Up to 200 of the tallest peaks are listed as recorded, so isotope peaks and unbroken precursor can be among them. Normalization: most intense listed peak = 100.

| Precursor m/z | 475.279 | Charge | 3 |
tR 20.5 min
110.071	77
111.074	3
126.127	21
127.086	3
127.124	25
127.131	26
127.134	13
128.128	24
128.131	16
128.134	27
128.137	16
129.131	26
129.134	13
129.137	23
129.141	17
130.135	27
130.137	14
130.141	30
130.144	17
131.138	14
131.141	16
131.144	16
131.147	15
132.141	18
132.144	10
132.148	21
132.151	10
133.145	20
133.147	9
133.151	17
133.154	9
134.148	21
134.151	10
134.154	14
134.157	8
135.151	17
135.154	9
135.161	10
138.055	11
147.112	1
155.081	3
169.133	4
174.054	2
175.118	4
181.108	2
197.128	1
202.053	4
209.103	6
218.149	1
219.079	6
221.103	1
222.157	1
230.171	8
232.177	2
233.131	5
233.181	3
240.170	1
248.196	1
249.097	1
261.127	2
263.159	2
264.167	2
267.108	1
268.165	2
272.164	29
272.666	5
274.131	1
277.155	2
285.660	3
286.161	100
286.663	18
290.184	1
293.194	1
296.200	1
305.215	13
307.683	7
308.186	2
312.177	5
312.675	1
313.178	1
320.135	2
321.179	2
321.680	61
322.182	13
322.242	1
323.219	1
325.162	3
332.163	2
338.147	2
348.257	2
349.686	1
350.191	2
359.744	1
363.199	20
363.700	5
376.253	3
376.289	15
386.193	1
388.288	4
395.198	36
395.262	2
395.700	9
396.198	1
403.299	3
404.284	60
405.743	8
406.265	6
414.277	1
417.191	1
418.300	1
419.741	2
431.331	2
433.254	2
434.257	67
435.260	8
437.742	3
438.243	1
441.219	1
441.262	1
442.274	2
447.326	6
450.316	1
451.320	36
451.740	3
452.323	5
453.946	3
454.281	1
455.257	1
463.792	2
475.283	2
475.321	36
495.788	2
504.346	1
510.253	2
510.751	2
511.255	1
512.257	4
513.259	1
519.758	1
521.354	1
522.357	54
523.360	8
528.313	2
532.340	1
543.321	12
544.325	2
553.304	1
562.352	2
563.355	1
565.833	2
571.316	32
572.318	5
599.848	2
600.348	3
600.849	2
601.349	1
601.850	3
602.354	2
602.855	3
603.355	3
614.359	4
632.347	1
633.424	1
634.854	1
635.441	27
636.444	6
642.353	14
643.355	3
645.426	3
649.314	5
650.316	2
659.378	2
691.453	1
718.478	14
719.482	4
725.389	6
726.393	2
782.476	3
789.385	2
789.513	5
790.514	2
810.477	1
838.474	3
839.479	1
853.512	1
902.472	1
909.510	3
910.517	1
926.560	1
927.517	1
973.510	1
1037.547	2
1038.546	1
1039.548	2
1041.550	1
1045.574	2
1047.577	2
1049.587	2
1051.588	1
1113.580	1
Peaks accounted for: 451.320 y1+ +K[TMTpro] | 522.357 y2+ +A | 635.441 y3+ +L | 782.476 y4+ +M[Oxidation] | 853.512 y5+ +A | 495.788 y6++ +H | 434.257 b1+ +[TMTpro]-E | 571.316 b2+ +H | 286.161 b2++ | 642.353 b3+ +A | 321.680 b3++ | 789.385 b4+ +M[Oxidation] | 395.198 b4++ | 902.472 b5+ +L | 451.740 b5++ | 973.510 b6+ +A | 504.346 y2-H2O+ | 718.478 y4-CH4SO+ | 789.513 y5-CH4SO+ | 463.792 y6-CH4SO++ | 553.304 b2-H2O+ | 277.155 b2-H2O++ | 312.675 b3-H2O++ | 725.389 b4-CH4SO+ | 386.193 b4-H2O++ | 838.474 b5-CH4SO+ | 909.510 b6-CH4SO+ | 406.265 a1+ | 543.321 a2+ | 614.359 a3+ | 453.946 parent-CH4SO+++ | 181.108 internal HA-CO | 209.103 internal HA | 219.079 internal AM[Oxidation] | 233.131 internal M[Oxidation]L-CO | 261.127 internal M[Oxidation]L | 332.163 internal AM[Oxidation]L | 110.071 Imm-H | 305.215 whole tag | 126.127 reporter | 127.124 reporter | 127.131 reporter | 127.134 reporter | 128.128 reporter | 128.131 reporter | 128.134 reporter | 128.137 reporter | 129.131 reporter | 129.134 reporter | 129.137 reporter | 129.141 reporter | 130.135 reporter | 130.137 reporter | 130.141 reporter | 130.144 reporter | 131.138 reporter | 131.141 reporter | 131.144 reporter | 131.147 reporter | 132.141 reporter | 132.144 reporter | 132.148 reporter | 132.151 reporter | 133.145 reporter | 133.147 reporter | 133.151 reporter | 133.154 reporter | 134.148 reporter | 134.151 reporter | 134.154 reporter | 134.157 reporter | 135.151 reporter | 135.154 reporter | 135.161 reporter | 111.074 Imm-H isotope | 286.663 b2++ isotope | 322.182 b3++ isotope | 395.700 b4++ isotope | 396.198 b4++ 2nd isotope | 435.260 b1+ isotope | 452.323 y1+ isotope | 454.281 parent-CH4SO+++ isotope | 523.360 y2+ isotope | 544.325 a2+ isotope | 572.318 b2+ isotope | 636.444 y3+ isotope | 643.355 b3+ isotope | 719.482 y4-CH4SO+ isotope | 726.393 b4-CH4SO+ isotope | 790.514 y5-CH4SO+ isotope | 839.479 b5-CH4SO+ isotope | 910.517 b6-CH4SO+ isotope
ID: [TMTpro]-EHAM[Oxidation]LAK[TMTpro] [secure]
Chemical formula: C50[13C]14H108N12[15N]4O17S
Matched intensity: 77%
Measured neutral mass: 1422.815 Da
Residues the ladder does not order: none

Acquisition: Sample origin: Homo sapiens. Sample conditions: material: cells. Protein cleavage by trypsin. Spectra were acquired by HCD fragmentation.